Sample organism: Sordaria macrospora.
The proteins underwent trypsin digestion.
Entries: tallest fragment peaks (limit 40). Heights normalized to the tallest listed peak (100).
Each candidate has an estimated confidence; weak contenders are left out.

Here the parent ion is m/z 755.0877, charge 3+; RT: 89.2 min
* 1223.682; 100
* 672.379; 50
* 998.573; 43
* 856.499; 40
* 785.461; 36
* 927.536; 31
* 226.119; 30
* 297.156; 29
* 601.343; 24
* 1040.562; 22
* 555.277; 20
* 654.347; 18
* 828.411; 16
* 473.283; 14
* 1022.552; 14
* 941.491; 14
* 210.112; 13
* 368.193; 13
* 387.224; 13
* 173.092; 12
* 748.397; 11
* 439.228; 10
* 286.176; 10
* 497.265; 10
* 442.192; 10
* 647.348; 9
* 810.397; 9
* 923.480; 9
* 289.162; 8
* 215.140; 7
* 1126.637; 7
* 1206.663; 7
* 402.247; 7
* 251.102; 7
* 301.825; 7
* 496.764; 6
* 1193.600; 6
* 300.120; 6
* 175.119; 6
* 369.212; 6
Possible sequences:
1. TALTPSDAALVPQAAALAQALNR [firm, 99%]
Monoisotopic mass: 2262.2332 Da | Mass error: +3.6 ppm | Matched intensity: 88% | Backbone bonds with an ion: 17 of 22 | Source protein: Uncharacterized protein (SMACR_03000, A0A8S8ZX57) | Position in protein: 385-407 | Protein's organism: Sordaria macrospora | Residues whose order the peaks leave open: T1-A2, P5-A9
Peaks accounted for:
* 173.092 = b2
* 175.119 = y1
* 215.140 = int LT
* 226.119 = int PQ
* 286.176 = b3
* 289.162 = y2
* 297.156 = int PQA
* 300.120 = int PSD
* 368.193 = int PQAA
* 369.212 = b4-H2O
* 387.224 = b4
* 402.247 = y3
* 439.228 = int PQAAA
* 442.192 = int PSDAA
* 473.283 = y4
* 555.277 = int PSDAAL
* 601.343 = y5
* 672.379 = y6
* 785.461 = y7
* 810.397 = b9-H2O
* 828.411 = b9
* 856.499 = y8
* 923.480 = b10-H2O
* 927.536 = y9
* 941.491 = b10
* 998.573 = y10
* 1022.552 = b11-H2O
* 1040.562 = b11
* 1126.637 = y11
* 1206.663 = y12-NH3
* 1223.682 = y12